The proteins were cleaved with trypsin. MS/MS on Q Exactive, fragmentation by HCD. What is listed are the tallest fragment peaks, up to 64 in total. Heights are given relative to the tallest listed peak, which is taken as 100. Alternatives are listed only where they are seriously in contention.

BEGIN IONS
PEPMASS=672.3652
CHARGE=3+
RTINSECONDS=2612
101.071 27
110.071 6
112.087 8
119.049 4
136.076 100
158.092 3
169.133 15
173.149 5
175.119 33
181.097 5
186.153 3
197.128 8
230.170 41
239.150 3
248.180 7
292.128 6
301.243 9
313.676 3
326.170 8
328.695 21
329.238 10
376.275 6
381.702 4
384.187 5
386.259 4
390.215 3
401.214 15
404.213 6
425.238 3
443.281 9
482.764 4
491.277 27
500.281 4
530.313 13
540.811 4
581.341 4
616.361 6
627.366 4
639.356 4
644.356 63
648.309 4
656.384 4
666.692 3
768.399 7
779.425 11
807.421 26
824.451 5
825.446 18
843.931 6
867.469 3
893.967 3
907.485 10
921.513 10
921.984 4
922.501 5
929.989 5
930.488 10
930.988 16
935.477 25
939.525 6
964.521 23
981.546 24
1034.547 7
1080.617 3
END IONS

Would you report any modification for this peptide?
Yep: a TMT 6/10/11-plex tag on the N-terminus.

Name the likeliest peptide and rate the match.
1. (tmt)-VGGSNYQVPVEVRPER (confident)

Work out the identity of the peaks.
101.07	immonium Q
112.09	immonium R-NH3
136.08	immonium Y
158.09	y1-NH3
169.13	int VP-CO
175.12	y1
197.13	int VP
230.17	cleaved tag
292.13	int YQ
301.24	a1
326.17	int PVE
328.70	y5++
329.24	b1
384.19	y3-NH3
386.26	b2
401.21	y3
425.24	int VPVE
443.28	b3
482.76	y8-NH3++
491.28	y8++
530.31	b4
540.81	y9++
581.34	int PVEVR
616.36	a5
639.36	y5-NH3
644.36	b5
656.38	y5
666.69	parent-NH3+++
768.40	y6-NH3
779.43	a6
807.42	b6
843.93	y15++
867.47	y7-NH3
907.49	a7
935.48	b7
964.52	y8-NH3
981.55	y8
1034.55	b8
1080.62	y9

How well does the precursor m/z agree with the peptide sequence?
From the calculated m/z, 672.3672, an error of -3.0 ppm follows.

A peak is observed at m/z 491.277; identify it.
The ion observed at m/z 491.277 is y8++. It represents the last 8 residues (PVEVRPER), charge 2+.

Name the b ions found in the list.
b1, b2, b3, b4, b5, b6, b7 and b8.

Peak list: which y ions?
y1, y3, y5, y8, y9 and y15.